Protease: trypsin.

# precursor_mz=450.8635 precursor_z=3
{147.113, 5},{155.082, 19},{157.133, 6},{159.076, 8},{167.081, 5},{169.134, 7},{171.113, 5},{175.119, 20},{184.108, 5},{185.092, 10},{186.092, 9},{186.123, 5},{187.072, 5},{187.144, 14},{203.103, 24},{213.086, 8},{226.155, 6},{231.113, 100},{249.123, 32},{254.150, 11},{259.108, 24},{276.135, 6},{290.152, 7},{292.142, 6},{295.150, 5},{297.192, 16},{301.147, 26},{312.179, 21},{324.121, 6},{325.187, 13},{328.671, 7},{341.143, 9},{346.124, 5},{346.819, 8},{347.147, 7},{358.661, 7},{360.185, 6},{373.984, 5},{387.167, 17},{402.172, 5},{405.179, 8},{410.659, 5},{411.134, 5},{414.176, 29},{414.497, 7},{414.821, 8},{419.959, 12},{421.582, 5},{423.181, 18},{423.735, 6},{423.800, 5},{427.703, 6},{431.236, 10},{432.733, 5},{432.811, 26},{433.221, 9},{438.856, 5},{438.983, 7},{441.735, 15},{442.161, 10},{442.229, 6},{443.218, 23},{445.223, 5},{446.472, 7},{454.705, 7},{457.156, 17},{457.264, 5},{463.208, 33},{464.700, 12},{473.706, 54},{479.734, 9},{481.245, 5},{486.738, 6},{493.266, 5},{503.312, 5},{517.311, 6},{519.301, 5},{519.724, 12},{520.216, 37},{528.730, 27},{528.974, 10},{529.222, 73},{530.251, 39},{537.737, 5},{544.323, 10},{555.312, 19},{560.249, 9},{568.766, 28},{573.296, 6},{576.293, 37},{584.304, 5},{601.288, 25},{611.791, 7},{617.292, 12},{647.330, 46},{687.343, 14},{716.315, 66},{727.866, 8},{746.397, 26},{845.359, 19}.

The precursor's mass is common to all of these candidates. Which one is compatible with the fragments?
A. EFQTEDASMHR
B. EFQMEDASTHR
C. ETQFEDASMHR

Answer: A
Matched b and y ions stand at 13 for A, 5 for B and 10 for C.

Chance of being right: 99%
Ions assigned: 175.119 is y1; 249.123 is a2; 259.108 is b2-H2O; 292.142 is y5-H2O(2+); 295.150 is y2-NH3; 301.147 is y5(2+); 312.179 is y2; 346.124 is TED internal; 358.661 is y6(2+); 387.167 is b3-H2O; 405.179 is b3; 414.176 is y7-H2O(2+); 423.181 is y7(2+); 443.218 is y3; 464.700 is y8-H2O(2+); 473.706 is y8(2+); 528.730 is y9-H2O(2+); 529.222 is y9-NH3(2+); 530.251 is y4; 537.737 is y9(2+); 601.288 is y5; 716.315 is y6; 845.359 is y7
Another precursor seems to contribute: GPVAIQC[+57.0215]R (2+, m/z 450.74): 155.082 is b2; 254.150 is b3; 325.187 is b4; 463.208 is y3; 576.293 is y4; 647.330 is y5; 746.397 is y6